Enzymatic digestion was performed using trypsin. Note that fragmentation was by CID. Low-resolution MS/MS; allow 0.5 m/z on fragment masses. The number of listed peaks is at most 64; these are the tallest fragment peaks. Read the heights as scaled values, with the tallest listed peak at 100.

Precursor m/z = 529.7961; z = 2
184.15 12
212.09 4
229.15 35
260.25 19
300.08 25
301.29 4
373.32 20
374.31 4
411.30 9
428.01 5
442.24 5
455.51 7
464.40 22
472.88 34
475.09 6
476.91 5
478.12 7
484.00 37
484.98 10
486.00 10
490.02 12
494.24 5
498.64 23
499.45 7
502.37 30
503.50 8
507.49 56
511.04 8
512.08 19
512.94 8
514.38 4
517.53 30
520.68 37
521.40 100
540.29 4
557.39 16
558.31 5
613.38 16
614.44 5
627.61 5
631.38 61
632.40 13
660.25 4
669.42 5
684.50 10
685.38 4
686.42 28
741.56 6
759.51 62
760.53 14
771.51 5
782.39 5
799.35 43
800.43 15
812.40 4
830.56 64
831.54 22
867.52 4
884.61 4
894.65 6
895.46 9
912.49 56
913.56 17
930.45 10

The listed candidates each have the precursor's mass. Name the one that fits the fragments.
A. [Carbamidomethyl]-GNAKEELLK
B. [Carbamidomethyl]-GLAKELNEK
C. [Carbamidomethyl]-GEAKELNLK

A; [Carbamidomethyl]-GNAKEELLK.

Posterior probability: 90%
Peak annotations:
260.25 → y2
373.32 → y3
502.37 → y4
631.38 → y5
759.51 → y6
830.56 → y7
472.88 → y8²⁺
229.15 → b2
300.08 → b3
557.39 → b5
686.42 → b6
799.35 → b7
912.49 → b8
613.38 → y5-H2O
741.56 → y6-H2O
212.09 → b2-NH3
411.30 → b4-NH3
540.29 → b5-NH3
669.42 → b6-NH3
782.39 → b7-NH3
894.65 → b8-H2O
895.46 → b8-NH3
771.51 → a7
884.61 → a8
520.68 → p-H2O²⁺
374.31 → y3 M+1
503.50 → y4 M+1
558.31 → b5 M+1
632.40 → y5 M+1
760.53 → y6 M+1
800.43 → b7 M+1
831.54 → y7 M+1
913.56 → b8 M+1